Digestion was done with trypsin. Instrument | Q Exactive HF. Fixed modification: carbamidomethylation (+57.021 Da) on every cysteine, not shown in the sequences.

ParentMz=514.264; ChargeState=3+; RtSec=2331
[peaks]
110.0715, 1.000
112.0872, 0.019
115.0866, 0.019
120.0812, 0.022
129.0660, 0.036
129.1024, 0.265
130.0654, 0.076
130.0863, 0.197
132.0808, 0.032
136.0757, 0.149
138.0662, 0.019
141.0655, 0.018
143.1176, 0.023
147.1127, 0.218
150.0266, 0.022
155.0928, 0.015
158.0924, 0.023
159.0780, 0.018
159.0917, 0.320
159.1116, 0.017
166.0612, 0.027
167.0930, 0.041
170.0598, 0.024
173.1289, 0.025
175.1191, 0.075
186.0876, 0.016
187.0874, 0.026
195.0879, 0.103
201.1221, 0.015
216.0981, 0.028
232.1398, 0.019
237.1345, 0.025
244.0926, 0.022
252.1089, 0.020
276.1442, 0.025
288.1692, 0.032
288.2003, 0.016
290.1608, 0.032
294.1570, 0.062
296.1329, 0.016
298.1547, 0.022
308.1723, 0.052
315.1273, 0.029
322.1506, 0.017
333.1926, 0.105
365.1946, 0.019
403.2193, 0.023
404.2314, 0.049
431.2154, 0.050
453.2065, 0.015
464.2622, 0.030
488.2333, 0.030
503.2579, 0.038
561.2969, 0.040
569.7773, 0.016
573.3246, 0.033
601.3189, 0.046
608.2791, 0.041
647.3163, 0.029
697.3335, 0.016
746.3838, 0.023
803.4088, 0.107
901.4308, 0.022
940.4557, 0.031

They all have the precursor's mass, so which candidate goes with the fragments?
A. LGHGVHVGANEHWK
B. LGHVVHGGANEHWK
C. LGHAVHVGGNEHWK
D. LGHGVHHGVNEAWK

The answer is LGHGVHHGVNEAWK, option D. Matching the b and y ions to the spectrum gives 7 for A, 3 for B, 3 for C and 11 for D.

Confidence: 0.99
Annotated peaks: {"H immonium": 110.0715, "W immonium": 159.0917, "y1-H2O": 129.1024, "y1": 147.1127, "y1-NH3": 130.0863, "y7": 803.4088, "y2": 333.1926, "int GH": 195.0879, "int HGV": 294.1570, "b3": 308.1723, "int HGVH": 431.2154, "y3": 404.2314, "b6": 601.3189, "int GH-CO": 167.0930, "a6": 573.3246, "b3-H2O": 290.1608, "y8": 940.4557, "b5": 464.2622, "y5": 647.3163, "int NE-CO": 216.0981, "int VH": 237.1345, "y6": 746.3838, "a2": 143.1176, "int NE": 244.0926, "int GHG": 252.1089, "b4": 365.1946}